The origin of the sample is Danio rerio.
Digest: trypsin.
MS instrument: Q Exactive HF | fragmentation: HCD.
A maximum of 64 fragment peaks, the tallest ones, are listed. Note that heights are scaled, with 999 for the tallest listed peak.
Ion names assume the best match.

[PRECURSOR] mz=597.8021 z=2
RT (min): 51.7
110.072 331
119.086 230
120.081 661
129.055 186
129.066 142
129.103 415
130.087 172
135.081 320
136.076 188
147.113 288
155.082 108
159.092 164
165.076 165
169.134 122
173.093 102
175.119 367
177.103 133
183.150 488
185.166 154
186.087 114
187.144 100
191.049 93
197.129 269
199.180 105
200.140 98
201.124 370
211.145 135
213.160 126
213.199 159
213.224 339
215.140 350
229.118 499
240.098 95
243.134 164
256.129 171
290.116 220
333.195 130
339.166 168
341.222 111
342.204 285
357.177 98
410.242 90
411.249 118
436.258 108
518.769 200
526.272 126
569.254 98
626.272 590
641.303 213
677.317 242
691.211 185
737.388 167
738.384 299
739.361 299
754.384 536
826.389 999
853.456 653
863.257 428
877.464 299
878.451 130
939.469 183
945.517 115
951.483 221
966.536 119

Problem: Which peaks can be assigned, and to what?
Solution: [(826.389, "y7+"), (120.081, "immonium F"), (626.272, "y5+"), (175.119, "y1+"), (739.361, "y6+"), (518.769, "y9++"), (939.469, "y8+"), (256.129, "b3+"), (569.254, "y4+")]

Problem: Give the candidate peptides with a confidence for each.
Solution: TGPISIGSFC[+57.0215]R (confidence 99%)

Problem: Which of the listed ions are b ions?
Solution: b3.